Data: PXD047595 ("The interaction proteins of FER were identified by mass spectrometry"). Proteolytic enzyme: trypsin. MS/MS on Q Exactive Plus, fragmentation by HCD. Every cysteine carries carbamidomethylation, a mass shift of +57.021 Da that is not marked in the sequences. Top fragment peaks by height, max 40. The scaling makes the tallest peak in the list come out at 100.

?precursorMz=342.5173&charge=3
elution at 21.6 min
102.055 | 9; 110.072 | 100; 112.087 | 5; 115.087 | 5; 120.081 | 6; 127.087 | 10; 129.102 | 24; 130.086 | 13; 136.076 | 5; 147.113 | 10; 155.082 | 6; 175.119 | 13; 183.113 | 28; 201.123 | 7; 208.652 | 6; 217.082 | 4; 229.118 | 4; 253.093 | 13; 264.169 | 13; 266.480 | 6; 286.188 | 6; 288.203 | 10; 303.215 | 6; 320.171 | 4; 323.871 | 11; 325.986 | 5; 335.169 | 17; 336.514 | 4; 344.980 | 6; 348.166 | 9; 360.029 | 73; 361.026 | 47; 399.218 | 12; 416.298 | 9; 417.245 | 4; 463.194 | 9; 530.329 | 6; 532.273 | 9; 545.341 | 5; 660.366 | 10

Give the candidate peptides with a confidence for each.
{"EVHDELRK": 0.99}

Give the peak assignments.
imm. H	110.072
y1-H2O	129.102
y4-H2O(2+)	264.169
y1-NH3	130.086
int HD	253.093
y6(2+)	399.218
y1	147.113
y5	660.366
y3	416.298
a1	102.055
b3-H2O	348.166
b4-H2O	463.194
a2	201.123
y3(2+)	208.652
y2	303.215
y2-NH3	286.188
y6(3+)	266.480
y4	545.341
imm. R-NH3	112.087
b2	229.118
parent-H2O(3+)	336.514